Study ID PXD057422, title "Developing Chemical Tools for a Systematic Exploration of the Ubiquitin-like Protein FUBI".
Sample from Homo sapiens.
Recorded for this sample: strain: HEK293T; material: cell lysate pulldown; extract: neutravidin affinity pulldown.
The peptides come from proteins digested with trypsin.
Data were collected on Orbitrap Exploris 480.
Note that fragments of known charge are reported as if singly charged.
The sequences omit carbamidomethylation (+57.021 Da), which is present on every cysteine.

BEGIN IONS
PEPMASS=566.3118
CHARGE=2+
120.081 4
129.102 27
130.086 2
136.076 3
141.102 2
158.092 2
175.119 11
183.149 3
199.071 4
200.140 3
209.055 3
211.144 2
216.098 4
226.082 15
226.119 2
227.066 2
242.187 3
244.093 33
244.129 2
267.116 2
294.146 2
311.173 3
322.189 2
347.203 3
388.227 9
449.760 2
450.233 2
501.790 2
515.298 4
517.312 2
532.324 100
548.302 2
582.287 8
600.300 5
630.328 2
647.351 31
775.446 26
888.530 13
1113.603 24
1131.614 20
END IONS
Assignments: 175.119 (y1 +R); 322.189 (y2 +F); 532.324 (y4 +PL); 647.351 (y5 +D); 775.446 (y6 +K); 388.227 (y6^2+); 888.530 (y7 +I); 501.790 (y8^2+ +N); 244.093 (b2 +EN); 600.300 (b5 +IKD); 158.092 (y1-NH3); 515.298 (y4-NH3); 630.328 (y5-NH3); 226.082 (b2-H2O); 227.066 (b2-NH3); 582.287 (b5-H2O); 216.098 (a2); 1131.614 (parent); 183.149 (int PL-CO); 211.144 (int PL); 242.187 (int IK); 244.129 (int KD); 120.081 (imm(F))
Candidates:
#1 ENIKDPLFR (confidence 99%)
Modifications: none
Precursor mass error: +0.6 ppm
Explained intensity: 78%
Cleavages seen: 7 of 8
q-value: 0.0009
Species: Homo sapiens
Observed mass: 1130.609 Da
Stretches of unproven order: P6-L7